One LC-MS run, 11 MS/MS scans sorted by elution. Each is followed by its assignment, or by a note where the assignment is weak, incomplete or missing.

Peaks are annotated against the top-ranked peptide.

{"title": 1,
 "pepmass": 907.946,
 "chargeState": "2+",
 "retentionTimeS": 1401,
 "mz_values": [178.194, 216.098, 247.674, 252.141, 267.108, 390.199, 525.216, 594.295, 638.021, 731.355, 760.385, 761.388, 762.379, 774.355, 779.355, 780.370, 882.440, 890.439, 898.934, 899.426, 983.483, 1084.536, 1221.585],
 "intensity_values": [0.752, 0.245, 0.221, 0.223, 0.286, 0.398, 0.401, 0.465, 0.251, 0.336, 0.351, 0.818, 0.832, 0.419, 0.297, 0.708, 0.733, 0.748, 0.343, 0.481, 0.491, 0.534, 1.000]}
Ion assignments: y10 = 882.440; y11 = 983.483; y12 = 1084.536; y13 = 1221.585; b2 = 216.098; b6 = 594.295; b7 = 731.355; prec-18^2 = 898.934; prec-17^2 = 899.426
Leading candidate: SQLGAHHTTPVGD[Dehydrated]GAAGTR
Estimated probability: 25%
Close rivals: SQLGAHHTTPVGDGAAGT[Dehydrated]R (10%); none of these (65%)
Localization is not certain.
Observed mass: 1813.877 Da

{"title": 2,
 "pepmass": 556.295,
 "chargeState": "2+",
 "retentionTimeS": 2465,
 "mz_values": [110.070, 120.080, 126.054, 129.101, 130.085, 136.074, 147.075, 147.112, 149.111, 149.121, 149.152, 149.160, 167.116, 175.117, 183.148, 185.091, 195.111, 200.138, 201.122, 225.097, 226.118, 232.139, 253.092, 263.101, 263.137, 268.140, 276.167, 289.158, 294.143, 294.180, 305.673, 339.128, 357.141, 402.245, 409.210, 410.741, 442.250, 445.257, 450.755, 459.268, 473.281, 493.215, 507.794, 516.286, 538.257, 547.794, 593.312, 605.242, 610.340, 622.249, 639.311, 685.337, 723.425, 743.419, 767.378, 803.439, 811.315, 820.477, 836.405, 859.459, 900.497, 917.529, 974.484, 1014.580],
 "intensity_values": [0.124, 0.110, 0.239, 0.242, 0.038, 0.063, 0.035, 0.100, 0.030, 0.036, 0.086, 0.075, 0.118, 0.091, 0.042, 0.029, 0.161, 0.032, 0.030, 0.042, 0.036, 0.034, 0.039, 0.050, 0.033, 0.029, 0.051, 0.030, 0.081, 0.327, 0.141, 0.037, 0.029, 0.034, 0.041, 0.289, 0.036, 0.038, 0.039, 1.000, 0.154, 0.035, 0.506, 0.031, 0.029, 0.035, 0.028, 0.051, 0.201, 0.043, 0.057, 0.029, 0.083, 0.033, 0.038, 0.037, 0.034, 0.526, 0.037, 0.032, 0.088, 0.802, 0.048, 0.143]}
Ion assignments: y1 = 175.117; y2 = 232.139; y4 = 473.281; b2 = 268.140; b5 = 639.311; b6 = 767.378
Leading candidate: Q[Ammonia-loss]RELEQLGR
Estimated probability: 35%
Close rivals: none of these (65%)
Observed mass: 1110.575 Da

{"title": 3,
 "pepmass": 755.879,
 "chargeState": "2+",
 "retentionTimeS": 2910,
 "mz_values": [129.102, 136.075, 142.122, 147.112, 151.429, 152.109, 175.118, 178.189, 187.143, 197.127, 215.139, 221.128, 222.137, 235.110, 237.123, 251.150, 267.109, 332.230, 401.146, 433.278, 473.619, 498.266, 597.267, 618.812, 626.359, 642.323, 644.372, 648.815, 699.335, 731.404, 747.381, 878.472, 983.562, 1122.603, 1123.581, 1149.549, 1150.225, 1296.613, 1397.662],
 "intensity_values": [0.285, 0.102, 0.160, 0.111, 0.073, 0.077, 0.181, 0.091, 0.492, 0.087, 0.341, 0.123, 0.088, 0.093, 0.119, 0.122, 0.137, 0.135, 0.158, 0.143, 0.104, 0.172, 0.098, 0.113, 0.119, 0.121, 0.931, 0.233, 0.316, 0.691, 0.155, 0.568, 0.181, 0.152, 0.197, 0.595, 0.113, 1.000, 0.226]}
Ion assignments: y1 = 147.112; y3 = 332.230; y4 = 433.278; y6 = 644.372; y7 = 731.404; y8 = 878.472; y11 = 1149.549; y12 = 1296.613; y12^2 = 648.815; y13 = 1397.662; y13^2 = 699.335; b2 = 215.139; y1-18 = 129.102; y6-18 = 626.359; b2-18 = 197.127; a2 = 187.143; int SF = 235.110; int PNTGK = 498.266
Leading candidate: LTFD[Dehydrated]SSFSPNTGKK
Estimated probability: 60%
Close rivals: LTFDS[Dehydrated]SFSPNTGKK (15%); LTFDSS[Dehydrated]FSPNTGKK (15%)
Localization is not certain.
Organism: Homo sapiens
Observed mass: 1509.743 Da

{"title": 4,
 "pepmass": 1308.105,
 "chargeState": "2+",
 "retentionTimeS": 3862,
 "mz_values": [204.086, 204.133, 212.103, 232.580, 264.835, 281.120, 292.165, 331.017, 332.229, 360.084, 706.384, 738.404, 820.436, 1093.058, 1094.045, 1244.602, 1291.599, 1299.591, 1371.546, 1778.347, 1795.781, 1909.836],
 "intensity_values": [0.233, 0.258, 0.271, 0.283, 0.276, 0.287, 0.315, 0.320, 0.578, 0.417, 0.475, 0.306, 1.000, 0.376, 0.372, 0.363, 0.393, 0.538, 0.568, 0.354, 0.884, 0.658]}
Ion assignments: y2 = 204.133; y3 = 332.229; y6 = 706.384; y7 = 820.436; y19^2 = 1093.058; b3 = 360.084; b12 = 1371.546; b16 = 1795.781; b17 = 1909.836; prec-17^2 = 1299.591; int NP = 212.103; int YK = 292.165
Leading candidate: C[Pyro-carbamidomethyl]ESAPGC[Carbamidomethyl]GVWQRPVIDNPNYKGK
Estimated probability: 40%
Close rivals: none of these (60%)
Observed mass: 2614.195 Da

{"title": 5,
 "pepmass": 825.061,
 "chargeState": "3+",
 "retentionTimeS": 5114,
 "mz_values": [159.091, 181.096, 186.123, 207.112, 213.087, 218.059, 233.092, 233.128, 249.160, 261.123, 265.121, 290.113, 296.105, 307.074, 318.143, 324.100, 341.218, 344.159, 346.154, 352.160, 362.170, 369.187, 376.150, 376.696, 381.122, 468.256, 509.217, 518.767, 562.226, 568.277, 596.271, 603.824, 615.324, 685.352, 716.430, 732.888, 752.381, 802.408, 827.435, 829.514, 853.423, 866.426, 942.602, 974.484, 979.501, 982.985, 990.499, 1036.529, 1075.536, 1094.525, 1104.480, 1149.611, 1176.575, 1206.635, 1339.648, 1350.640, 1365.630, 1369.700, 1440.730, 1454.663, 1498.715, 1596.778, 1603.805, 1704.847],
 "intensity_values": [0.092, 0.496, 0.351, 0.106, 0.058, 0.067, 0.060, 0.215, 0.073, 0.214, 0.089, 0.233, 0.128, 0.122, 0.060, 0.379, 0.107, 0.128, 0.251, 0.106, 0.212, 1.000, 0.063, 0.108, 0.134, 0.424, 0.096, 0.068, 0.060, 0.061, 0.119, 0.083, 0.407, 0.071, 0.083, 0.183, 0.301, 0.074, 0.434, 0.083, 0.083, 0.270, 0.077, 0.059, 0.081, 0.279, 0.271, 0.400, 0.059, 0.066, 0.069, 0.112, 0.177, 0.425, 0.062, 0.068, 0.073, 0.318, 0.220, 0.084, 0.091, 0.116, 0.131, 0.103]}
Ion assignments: y3 = 369.187; y4 = 468.256; y5 = 615.324; y6 = 752.381; y6^2 = 376.696; y7 = 866.426; y8 = 979.501; y9 = 1036.529; y9^2 = 518.767; y10 = 1149.611; y11 = 1206.635; y11^2 = 603.824; y12 = 1369.700; y12^2 = 685.352; y13 = 1440.730; y14 = 1603.805; y14^2 = 802.408; y15 = 1704.847; y17^2 = 982.985; y19^2 = 1075.536; b2 = 324.100; b3 = 381.122; b4 = 509.217; b9 = 1104.480; y3-17 = 352.160; a2 = 296.105; int GK = 186.123; int C[Carbamidomethyl]G = 218.059; int PY-28 = 233.128; int PY = 261.123; int GLGL = 341.218; int PYT-18 = 344.159; int C[Carbamidomethyl]GK = 346.154; int PYT = 362.170; int PYTYA = 596.271
Leading candidate: YC[Carbamidomethyl]GKPYTYAYGLGLNHFVPD[Dehydrated]R
Estimated probability: 85%
Close rivals: none of these (15%)
Chemical formula: C116H161N29O30S
Explained intensity: 68%
Organism: Homo sapiens
Observed mass: 2472.161 Da
Order not fixed by the main ion series: Y1-C2, P5-Y6, P19-R21

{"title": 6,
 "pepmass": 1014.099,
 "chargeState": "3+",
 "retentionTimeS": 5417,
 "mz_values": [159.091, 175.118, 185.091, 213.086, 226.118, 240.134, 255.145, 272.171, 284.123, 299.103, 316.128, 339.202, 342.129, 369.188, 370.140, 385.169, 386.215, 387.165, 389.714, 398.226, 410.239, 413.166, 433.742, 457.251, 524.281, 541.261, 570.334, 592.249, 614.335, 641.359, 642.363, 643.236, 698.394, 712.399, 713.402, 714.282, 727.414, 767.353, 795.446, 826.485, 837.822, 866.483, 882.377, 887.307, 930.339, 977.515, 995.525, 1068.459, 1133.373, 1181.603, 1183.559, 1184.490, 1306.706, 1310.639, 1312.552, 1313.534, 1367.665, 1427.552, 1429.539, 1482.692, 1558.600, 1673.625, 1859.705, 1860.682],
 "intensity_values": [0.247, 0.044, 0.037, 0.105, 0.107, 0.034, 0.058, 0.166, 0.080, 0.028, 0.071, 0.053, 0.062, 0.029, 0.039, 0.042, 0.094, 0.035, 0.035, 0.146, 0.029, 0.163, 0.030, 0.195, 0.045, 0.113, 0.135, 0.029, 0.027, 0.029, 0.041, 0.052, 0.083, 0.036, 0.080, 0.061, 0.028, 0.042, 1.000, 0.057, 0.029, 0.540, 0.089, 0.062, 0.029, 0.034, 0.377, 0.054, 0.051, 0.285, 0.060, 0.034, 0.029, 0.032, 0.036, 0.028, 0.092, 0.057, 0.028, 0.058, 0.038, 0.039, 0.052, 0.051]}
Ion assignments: -
Leading candidate: unidentified
Observed mass: 3039.275 Da

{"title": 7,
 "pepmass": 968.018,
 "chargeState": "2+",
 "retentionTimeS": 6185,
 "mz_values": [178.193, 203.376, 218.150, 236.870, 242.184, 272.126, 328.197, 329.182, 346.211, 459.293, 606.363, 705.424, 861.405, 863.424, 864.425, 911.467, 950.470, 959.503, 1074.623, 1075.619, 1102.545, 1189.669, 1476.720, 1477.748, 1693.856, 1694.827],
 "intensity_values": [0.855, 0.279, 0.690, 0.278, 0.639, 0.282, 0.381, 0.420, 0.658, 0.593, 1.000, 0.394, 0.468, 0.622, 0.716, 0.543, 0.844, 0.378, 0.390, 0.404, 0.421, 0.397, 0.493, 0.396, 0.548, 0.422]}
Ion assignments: y2 = 218.150; y3 = 346.211; y4 = 459.293; y5 = 606.363; y6 = 705.424; y9 = 1074.623; y10 = 1189.669; y14 = 1693.856; y15^2 = 911.467; b2 = 242.184; b7 = 861.405; b9 = 1102.545; b12 = 1476.720; y3-18 = 328.197; y3-17 = 329.182; prec-17^2 = 959.503; y9+i = 1075.619
Leading candidate: IKNDFQN[Deamidated]LQQVFLQAK
Estimated probability: 95%
Chemical formula: C88H139N23O26
Explained intensity: 65%
Organism: Homo sapiens
Observed mass: 1934.021 Da
Order not fixed by the main ion series: N3-Q6, L8-Q9, A15-K16

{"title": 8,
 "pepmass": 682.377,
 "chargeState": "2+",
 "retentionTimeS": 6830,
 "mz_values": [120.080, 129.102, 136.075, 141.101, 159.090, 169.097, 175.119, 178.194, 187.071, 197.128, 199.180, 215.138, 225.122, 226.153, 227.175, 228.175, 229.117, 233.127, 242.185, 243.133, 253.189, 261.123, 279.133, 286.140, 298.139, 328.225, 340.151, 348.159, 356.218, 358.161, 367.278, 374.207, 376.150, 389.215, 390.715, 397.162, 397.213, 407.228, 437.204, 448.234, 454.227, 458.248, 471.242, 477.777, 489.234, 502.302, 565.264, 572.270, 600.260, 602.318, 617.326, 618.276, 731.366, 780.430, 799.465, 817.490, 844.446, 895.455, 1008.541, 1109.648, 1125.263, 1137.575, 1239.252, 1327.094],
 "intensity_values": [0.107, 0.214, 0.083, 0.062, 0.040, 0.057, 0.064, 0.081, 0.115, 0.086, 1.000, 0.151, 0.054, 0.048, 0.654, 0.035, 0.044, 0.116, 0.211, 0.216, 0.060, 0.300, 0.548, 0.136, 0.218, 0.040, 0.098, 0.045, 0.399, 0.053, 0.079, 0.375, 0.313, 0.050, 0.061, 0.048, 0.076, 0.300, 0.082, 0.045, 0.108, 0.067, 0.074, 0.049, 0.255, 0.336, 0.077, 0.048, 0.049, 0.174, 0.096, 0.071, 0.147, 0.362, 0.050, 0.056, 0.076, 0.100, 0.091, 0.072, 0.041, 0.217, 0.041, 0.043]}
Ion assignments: y2 = 279.133; y3 = 407.228; y6 = 780.430; y6^2 = 390.715; y7 = 895.455; y7^2 = 448.234; y8 = 1008.541; y9 = 1137.575; b2 = 227.175; b3 = 356.218; b7 = 844.446; y2-18 = 261.123; y3-18 = 389.215; y4-18 = 502.302; y10-17^2 = 617.326; a2 = 199.180; a3 = 328.225; int LE-28 = 215.138; int LE-18 = 225.122; int KP = 226.153; int ID = 229.117; int LK = 242.185; int LE = 243.133; int EID-18 = 340.151; int EID = 358.161; int PYL = 374.207; int DPY = 376.150; int LEID = 471.242; int IDPY = 489.234; immonium Y = 136.075
Leading candidate: LLEIDPYLKPY
Estimated probability: 99%
Chemical formula: C67H102N12O18
Explained intensity: 70%
Organism: Homo sapiens
Observed mass: 1362.739 Da
Order not fixed by the main ion series: P6-Y7, P10-Y11

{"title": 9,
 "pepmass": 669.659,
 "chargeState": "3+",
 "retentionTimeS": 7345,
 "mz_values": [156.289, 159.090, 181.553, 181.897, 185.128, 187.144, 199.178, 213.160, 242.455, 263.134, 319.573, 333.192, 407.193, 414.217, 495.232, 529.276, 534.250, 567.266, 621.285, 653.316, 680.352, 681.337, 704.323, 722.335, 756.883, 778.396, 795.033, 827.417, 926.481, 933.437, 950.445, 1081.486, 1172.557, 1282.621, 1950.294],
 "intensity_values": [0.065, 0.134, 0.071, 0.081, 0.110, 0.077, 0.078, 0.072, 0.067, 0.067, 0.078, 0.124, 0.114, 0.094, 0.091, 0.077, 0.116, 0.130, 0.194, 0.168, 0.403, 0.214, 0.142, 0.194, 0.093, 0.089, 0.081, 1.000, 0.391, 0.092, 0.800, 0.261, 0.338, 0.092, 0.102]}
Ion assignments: y2 = 333.192; y4 = 567.266; y5 = 680.352; y6 = 827.417; y6^2 = 414.217; y7 = 926.481; y9 = 1172.557; b3 = 407.193; b5 = 621.285; b6 = 722.335; b8 = 950.445; b9 = 1081.486; b6-18 = 704.323; int FLD[Dehydrated]H = 495.232; immonium W = 159.090
Leading candidate: KYDVDTLDMVFLD[Dehydrated]HWK
Estimated probability: 85%
Close rivals: none of these (15%)
Chemical formula: C94H135N21O26S
Explained intensity: 70%
Organism: Homo sapiens
Observed mass: 2005.955 Da
Order not fixed by the main ion series: K1-D3, V4-D5, D13-H14, W15-K16

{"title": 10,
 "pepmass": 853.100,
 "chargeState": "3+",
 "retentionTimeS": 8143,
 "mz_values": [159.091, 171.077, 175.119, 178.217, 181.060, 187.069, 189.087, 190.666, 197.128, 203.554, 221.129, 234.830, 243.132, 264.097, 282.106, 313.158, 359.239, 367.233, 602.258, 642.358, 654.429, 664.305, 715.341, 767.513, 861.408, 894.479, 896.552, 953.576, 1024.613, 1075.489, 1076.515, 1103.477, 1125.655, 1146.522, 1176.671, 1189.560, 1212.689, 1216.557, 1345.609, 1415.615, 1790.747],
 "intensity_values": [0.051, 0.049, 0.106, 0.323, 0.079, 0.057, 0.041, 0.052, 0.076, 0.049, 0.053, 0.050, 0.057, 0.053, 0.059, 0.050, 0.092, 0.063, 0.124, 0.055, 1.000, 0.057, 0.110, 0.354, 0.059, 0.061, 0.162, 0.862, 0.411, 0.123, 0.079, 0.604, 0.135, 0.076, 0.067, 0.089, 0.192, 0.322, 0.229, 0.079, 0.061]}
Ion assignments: y1 = 175.119; y3 = 359.239; y6 = 654.429; y7 = 767.513; y8 = 896.552; y9 = 953.576; y10 = 1024.613; y11 = 1125.655; y12 = 1212.689; b5 = 602.258; b6 = 715.341; b10 = 1103.477; b11 = 1216.557; b12 = 1345.609; b12-18^2 = 664.305; a2 = 221.129; a10 = 1075.489; int ST-18 = 171.077; int GE = 187.069; int ST = 189.087; int PV = 197.128; int EL = 243.132; int PVVA = 367.233
Leading candidate: TFSHELSD[Dehydrated]FGLESTAGEIPVVAIR
Estimated probability: 70%
Close rivals: TFSHELS[Dehydrated]DFGLESTAGEIPVVAIR (20%)
Localization is not certain.
Organism: Homo sapiens
Observed mass: 2556.278 Da

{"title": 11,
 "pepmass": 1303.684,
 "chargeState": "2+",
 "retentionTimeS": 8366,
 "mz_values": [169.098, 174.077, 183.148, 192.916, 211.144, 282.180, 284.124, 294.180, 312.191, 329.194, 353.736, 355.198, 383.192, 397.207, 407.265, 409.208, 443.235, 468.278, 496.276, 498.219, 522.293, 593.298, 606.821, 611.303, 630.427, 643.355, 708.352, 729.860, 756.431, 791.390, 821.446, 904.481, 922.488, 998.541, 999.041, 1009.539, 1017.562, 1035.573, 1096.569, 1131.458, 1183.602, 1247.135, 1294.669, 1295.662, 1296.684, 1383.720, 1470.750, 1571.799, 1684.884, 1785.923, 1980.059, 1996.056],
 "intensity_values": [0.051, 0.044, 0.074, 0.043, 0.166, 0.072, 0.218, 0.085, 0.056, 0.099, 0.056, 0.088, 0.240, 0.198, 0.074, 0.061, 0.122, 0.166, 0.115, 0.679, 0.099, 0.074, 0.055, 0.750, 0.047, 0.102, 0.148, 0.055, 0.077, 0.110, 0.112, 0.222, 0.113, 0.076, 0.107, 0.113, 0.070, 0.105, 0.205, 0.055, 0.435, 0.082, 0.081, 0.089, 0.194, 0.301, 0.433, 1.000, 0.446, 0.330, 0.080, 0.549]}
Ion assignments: y3 = 329.194; y4 = 443.235; y6 = 643.355; y7 = 756.431; y10 = 1009.539; y11 = 1096.569; y12 = 1183.602; y13 = 1296.684; y14 = 1383.720; y15 = 1470.750; y16 = 1571.799; y17 = 1684.884; y18 = 1785.923; y20 = 1996.056; y20^2 = 998.541; y25^2 = 1247.135; b2 = 211.144; b3 = 282.180; b4 = 397.207; b5 = 496.276; b6 = 611.303; b7 = 708.352; b8 = 821.446; b9 = 922.488; b10 = 1035.573; b6-18 = 593.298; b9-18 = 904.481; b10-18 = 1017.562; a2 = 183.148; a5 = 468.278; prec-18^2 = 1294.669; int PA = 169.098; int PAD = 284.124; int PLT-18 = 294.180; int PLT = 312.191; int PADV = 383.192; int PADVD = 498.219; y20^2+i = 999.041
Leading candidate: IPADVDPLTITSSLSSD[Dehydrated]GVLTVNGPR
Estimated probability: 85%
Close rivals: none of these (15%)
Chemical formula: C113H188N30O40
Explained intensity: 90%
Organism: Homo sapiens
Observed mass: 2605.353 Da
Order not fixed by the main ion series: D17-V19, T21-V22, G24-R26

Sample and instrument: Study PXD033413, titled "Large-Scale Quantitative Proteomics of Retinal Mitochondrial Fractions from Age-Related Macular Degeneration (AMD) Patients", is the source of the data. Taxonomy: Homo sapiens. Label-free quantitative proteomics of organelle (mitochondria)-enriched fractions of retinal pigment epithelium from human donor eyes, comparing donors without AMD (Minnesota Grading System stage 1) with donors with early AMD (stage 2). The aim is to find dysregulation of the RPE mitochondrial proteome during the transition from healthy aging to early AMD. Conditions of this sample: material: retinal pigment epithelium, organelle-enriched fraction; clinical group: early AMD (Minnesota Grading System stage 2). The proteins were cleaved with trypsin. MS used: Orbitrap Fusion Lumos.